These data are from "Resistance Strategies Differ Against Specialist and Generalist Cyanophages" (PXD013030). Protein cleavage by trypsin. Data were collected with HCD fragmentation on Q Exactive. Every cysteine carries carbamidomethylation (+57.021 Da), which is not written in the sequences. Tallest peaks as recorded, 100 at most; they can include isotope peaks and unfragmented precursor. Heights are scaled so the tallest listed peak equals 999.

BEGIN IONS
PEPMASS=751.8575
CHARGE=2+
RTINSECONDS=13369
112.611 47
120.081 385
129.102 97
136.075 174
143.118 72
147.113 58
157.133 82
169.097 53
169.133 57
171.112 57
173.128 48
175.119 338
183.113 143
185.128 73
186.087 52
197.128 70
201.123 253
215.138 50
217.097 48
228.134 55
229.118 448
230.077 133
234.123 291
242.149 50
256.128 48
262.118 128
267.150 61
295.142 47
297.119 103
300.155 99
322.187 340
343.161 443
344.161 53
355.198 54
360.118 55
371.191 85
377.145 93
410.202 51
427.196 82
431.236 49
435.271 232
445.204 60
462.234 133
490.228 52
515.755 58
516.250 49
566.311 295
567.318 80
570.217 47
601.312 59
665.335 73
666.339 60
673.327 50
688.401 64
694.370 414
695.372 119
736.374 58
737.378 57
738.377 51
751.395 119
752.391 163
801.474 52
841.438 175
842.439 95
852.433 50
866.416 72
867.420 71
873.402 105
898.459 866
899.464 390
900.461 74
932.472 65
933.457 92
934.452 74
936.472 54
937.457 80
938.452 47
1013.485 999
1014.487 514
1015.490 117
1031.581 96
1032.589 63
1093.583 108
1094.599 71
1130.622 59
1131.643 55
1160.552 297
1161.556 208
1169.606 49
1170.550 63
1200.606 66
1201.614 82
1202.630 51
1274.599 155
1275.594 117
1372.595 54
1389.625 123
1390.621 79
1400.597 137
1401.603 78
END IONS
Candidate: LDNFDGFQMLFR
Confidence in the match: high, 99%
Modifications: none; Formula: C69H99N17O19S; Calculated mass: 1501.7024 Da; Bonds covered: 11 of 11; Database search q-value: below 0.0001; Precursor neutral mass: 1501.700 Da
Assignments: F immonium 120.081, y1 175.119, a2 201.123, b2 229.118, internal DN 230.077, internal NF-28 234.123, internal NF 262.118, y2 322.187, b3 343.161, b3 13C 344.161, internal DNF 377.145, y3 435.271, a4 462.234, b4 490.228, y4 566.311, y4 13C 567.318, y5 694.370, y5 13C 695.372, y6 841.438, y6 13C 842.439, y7 898.459, y7 13C 899.464, y7 13C2 900.461, y8 1013.485, y8 13C 1014.487, y8 13C2 1015.490, y9 1160.552, y9 13C 1161.556, y10 1274.599, y10 13C 1275.594, y11-17 1372.595, y11 1389.625, y11 13C 1390.621